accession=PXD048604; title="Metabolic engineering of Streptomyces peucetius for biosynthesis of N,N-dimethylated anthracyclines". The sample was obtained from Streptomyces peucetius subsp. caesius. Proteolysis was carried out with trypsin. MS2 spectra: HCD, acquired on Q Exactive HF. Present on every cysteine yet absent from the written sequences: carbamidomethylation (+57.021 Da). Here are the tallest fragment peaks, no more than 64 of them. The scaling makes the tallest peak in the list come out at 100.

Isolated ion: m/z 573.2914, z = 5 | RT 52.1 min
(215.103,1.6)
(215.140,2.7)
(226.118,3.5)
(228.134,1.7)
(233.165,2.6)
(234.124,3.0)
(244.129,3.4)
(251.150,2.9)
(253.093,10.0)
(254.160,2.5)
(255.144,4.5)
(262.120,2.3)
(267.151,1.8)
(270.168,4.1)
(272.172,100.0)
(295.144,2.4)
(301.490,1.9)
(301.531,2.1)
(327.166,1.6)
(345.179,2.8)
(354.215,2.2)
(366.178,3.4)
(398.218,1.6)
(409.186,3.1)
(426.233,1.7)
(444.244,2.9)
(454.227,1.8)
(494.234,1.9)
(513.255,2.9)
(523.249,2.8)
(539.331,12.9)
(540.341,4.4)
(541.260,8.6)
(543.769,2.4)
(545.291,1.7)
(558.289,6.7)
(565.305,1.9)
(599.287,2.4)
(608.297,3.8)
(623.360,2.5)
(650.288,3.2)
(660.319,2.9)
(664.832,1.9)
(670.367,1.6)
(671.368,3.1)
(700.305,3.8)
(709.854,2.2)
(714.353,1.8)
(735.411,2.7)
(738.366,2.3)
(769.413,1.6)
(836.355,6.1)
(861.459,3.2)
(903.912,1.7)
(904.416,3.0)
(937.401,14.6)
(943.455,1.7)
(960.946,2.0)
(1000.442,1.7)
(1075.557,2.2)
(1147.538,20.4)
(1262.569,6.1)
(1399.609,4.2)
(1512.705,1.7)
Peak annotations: int. IT (215.140) | b2-H2O (226.118) | int. NI (228.134) | int. NF-CO (234.124) | b2 (244.129) | int. IH (251.150) | int. HD (253.093) | y2-H2O (254.160) | y2-NH3 (255.144) | int. NF (262.120) | int. FF-CO (267.151) | y2 (272.172) | int. FF (295.144) | b3-H2O (327.166) | b3 (345.179) | int. IHD (366.178) | int. FIH (398.218) | int. NFF (409.186) | b4-H2O (426.233) | b4 (444.244) | b5-NH3 (541.260) | int. FFIH (545.291) | b5 (558.289) | b6 (671.368) | y12++ (709.854) | b12-NH3++ (714.353)
Putative peptide: DKTVNINFFIHDPITGEQYSRDPR - 0.90
Share of listed intensity explained: 56% | Backbone bonds with an ion: 7 of 23 | Measured neutral mass: 2861.421 Da | Residues whose order the peaks leave open: D1-K2, N7-D12, P13-D22, P23-R24